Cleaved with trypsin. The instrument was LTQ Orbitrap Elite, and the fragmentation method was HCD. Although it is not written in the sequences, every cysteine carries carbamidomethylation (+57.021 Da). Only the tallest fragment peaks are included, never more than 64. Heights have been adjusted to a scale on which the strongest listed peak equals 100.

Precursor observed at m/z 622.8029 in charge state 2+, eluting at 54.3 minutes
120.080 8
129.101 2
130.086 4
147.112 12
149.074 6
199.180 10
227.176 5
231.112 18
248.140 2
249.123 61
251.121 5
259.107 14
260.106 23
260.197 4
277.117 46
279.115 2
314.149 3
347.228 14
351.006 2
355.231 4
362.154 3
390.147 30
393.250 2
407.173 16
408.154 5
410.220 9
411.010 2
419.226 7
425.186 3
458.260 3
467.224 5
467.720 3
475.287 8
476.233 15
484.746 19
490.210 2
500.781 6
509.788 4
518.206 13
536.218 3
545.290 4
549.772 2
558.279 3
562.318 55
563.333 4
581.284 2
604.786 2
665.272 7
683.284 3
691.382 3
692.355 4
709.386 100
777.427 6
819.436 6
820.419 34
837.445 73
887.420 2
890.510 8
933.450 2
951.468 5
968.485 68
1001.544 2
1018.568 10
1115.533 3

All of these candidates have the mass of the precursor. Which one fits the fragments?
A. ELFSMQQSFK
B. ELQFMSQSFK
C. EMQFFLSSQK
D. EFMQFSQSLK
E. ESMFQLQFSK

D. Matched b and y fragment ions: 2 for A, 2 for B, 6 for C, 15 for D and 2 for E.

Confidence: 0.99
Fragment matches: imm(F) = 120.080, y1-H2O = 129.101, y1-NH3 = 130.086, y1 = 147.112, a2 = 249.123, internal FM-CO = 251.121, b2-H2O = 259.107, internal MQ = 260.106, y2 = 260.197, b2 = 277.117, internal FM = 279.115, y3 = 347.228, b3-H2O = 390.147, internal FMQ = 407.173, b3 = 408.154, y7-H2O²⁺ = 410.220, y7²⁺ = 419.226, y4-NH3 = 458.260, y4 = 475.287, y8-NH3²⁺ = 476.233, y8²⁺ = 484.746, b4-H2O = 518.206, b4 = 536.218, y5-NH3 = 545.290, y9-NH3²⁺ = 549.772, y9²⁺ = 558.279, y5 = 562.318, b5-H2O = 665.272, b5 = 683.284, y6-H2O = 691.382, y6-NH3 = 692.355, y6 = 709.386, y7-H2O = 819.436, y7-NH3 = 820.419, y7 = 837.445, y8 = 968.485
Likely interfering peptide: LIQINNGVFVK (2+, m/z 622.87): b2 = 227.176, b3 = 355.231, y3 = 393.250, y7 = 777.427, y8 = 890.510, y9 = 1018.568